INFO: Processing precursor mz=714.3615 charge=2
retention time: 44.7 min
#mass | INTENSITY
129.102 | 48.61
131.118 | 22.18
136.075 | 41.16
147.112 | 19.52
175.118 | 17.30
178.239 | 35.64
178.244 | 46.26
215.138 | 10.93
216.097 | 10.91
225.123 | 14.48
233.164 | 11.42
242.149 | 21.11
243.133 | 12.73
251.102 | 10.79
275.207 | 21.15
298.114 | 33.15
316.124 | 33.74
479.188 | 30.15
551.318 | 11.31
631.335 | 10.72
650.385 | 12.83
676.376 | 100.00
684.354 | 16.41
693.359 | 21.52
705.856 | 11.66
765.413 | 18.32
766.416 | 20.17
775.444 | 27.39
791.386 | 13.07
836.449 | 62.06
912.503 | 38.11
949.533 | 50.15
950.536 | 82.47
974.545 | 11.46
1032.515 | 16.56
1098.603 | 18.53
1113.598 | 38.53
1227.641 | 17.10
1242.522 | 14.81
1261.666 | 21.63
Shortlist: {"(carb)-GTNYLADVFEKK": 0.70}
Fragment annotation:
ion	m/z
y1	147.11
y2	275.21
y4	551.32
y5	650.39
y6	765.41
y7	836.45
y8	949.53
b3	316.12
b4	479.19
y1-H2O	129.10
b3-H2O	298.11
Imm-Y	136.08

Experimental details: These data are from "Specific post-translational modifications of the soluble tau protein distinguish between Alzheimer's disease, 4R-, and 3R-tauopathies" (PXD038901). Organism of origin: Homo sapiens. Sample conditions: material: post mortem brain cortex. Protease: trypsin. Spectra from Orbitrap Fusion Lumos, fragmentation method HCD.